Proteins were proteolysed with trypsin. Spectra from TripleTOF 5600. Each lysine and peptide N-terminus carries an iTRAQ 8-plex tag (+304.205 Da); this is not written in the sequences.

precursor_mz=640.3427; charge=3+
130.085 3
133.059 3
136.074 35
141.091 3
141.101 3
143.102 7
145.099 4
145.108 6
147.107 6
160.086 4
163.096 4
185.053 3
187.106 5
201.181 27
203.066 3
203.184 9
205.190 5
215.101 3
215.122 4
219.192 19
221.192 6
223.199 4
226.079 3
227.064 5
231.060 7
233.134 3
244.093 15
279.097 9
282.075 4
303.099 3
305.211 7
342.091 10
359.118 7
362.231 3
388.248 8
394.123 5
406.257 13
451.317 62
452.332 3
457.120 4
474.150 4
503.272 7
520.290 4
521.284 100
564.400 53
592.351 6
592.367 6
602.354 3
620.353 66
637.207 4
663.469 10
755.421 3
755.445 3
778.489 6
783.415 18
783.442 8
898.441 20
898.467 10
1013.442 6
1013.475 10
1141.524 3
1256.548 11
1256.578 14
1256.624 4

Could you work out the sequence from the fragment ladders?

The precursor at m/z 640.3427 with charge 3+ has a neutral mass of 1918.006 Da.

The y ions, taken from the C-terminus, build up from water plus a proton (19.018):
y1 451.317: +432.299 = K(+304.21)
y2 564.400: +113.083 = L/I
y3 663.469: +99.069 = V
y4 778.489: +115.020 = D
From: last y ion; to: whole peptide (MH+); difference: 1140.52 = residues left unassigned

In the b series, reading runs from the N-terminus and begins at a proton (1.007):
b1 406.257: +405.250 = T with the terminal +304.21
b2 521.284: +115.027 = D
b3 620.353: +99.069 = V
b4 783.415: +163.062 = Y
b5 898.441: +115.026 = D
b6 1013.475: +115.034 = D
b7 1141.524: +128.049 = Q
b8 1256.548: +115.024 = D
Taking water and the last b ion from MH+ leaves 644.45 = residues left unassigned

The peptide in the match is TDVYDDQDVLK, at 1918.014 Da by calculation. These steps cannot tell L from I.

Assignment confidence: 0.99
Peak labels: y1 at 451.317, y2 at 564.400, y3 at 663.469, y4 at 778.489, b1 at 406.257, b2 at 521.284, b3 at 620.353, b4 at 783.415, b5 at 898.441, b6 at 1013.475, b7 at 1141.524, b8 at 1256.548, b2-H2O at 503.272, a3 at 592.351, a4 at 755.421, int DV-CO at 187.106, int DD-CO at 203.066, int DV at 215.101, int DD at 231.060, int DQ at 244.093, int YD at 279.097, int DDQ at 359.118, int YDD at 394.123, Imm-Y at 136.074, tag ion at 305.211